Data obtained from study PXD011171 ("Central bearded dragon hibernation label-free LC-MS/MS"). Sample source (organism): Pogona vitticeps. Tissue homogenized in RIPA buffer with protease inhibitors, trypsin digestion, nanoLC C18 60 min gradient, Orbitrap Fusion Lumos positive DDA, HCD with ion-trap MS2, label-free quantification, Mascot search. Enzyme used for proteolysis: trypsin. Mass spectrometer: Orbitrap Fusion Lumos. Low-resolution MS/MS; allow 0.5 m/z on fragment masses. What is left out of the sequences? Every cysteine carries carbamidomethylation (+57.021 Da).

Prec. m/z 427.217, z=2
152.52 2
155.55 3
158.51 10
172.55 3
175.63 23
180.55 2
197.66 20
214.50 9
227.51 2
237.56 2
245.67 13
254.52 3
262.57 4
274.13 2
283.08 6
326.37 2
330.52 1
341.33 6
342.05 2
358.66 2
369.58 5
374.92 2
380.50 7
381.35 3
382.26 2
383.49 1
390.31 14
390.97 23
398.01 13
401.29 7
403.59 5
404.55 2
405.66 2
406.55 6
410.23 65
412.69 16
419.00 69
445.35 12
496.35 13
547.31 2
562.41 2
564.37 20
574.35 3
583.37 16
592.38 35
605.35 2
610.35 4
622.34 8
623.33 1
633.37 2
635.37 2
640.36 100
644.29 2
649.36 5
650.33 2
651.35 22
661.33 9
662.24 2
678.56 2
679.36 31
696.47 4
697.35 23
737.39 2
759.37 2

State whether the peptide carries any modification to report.
No, nothing to report.

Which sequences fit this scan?
GRGSSFSR, 99%

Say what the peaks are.
640.36 is y6; 592.38 is b6; 679.36 is b7; 564.37 is a6; 583.37 is y5; 496.35 is y4; 445.35 is b5; 661.33 is b7-H2O; 622.34 is y6-H2O; 341.33 is b4-NH3; 574.35 is b6-H2O; 662.24 is b7-H2O 13C

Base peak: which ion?
m/z 640.36, ion y6, the last 6 residues (GSSFSR), charge 1+.

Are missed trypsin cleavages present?
1 (after R2).

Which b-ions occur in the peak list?
b5, b6 and b7.

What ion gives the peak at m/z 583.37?
m/z 583.37 represents y5, namely the last 5 residues (SSFSR), charge 1+.